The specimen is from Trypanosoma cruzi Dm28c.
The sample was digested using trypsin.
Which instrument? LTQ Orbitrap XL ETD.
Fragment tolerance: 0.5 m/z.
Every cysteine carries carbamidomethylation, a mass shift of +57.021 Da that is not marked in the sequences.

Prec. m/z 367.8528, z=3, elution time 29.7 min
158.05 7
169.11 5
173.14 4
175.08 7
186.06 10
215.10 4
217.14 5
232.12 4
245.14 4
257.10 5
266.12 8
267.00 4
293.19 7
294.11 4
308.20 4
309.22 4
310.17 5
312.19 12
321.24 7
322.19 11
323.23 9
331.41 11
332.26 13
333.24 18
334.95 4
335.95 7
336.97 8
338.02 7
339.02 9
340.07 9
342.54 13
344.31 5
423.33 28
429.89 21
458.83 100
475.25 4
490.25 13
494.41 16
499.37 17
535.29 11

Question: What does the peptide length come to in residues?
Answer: 10 residues.

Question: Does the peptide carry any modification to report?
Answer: No modifications to list.

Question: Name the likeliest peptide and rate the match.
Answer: NAAIFSEHGR [99%]

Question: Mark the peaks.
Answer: 175.08 -> y1; 232.12 -> y2; 293.19 -> y5^2; 423.33 -> y7^2; 458.83 -> y8^2; 494.41 -> y9^2; 186.06 -> b2; 257.10 -> b3

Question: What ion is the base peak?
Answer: Identity of m/z 458.83: y8^2 - the last 8 residues (AIFSEHGR), charge 2+.